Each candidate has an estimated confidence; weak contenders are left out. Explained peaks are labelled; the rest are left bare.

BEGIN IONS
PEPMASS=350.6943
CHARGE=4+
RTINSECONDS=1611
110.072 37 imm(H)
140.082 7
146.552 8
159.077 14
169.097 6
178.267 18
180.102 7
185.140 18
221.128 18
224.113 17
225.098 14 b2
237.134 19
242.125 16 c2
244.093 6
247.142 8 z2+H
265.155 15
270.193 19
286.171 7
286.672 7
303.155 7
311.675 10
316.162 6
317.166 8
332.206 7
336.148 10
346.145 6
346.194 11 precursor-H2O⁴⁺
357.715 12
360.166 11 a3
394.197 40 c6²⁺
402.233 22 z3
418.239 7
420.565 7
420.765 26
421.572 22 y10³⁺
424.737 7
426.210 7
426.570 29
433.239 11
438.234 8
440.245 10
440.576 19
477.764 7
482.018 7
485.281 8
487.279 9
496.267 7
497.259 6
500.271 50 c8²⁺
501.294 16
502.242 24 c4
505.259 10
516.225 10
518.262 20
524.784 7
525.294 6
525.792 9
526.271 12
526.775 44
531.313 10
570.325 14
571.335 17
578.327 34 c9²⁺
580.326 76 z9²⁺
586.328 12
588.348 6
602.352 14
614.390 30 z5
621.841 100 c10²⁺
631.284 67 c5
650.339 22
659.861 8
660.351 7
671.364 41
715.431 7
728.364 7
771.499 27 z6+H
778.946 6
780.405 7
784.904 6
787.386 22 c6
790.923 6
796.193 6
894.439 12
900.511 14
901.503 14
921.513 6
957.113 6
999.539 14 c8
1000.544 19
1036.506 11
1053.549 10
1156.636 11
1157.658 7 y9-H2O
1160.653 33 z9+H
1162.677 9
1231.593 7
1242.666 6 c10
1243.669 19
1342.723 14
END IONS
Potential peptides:
- HSYPERLVRSR [confident, 99%]
Modified residues: none
Mass error: +0.0 ppm
Explained intensity: 43%
Backbone bonds with an ion: 8 of 10
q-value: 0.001
Organism: Homo sapiens
Residues the ladder does not order: Y3-P4, L7-V8

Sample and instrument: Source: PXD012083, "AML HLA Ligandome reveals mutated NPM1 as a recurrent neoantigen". Sample species: Homo sapiens. Sample details: clinical group: acute myeloid leukemia; extract: HLA-bound peptides (immunoprecipitation). No enzymatic digestion preceded the measurement of these peptides. Fragment ions were generated by EThcD.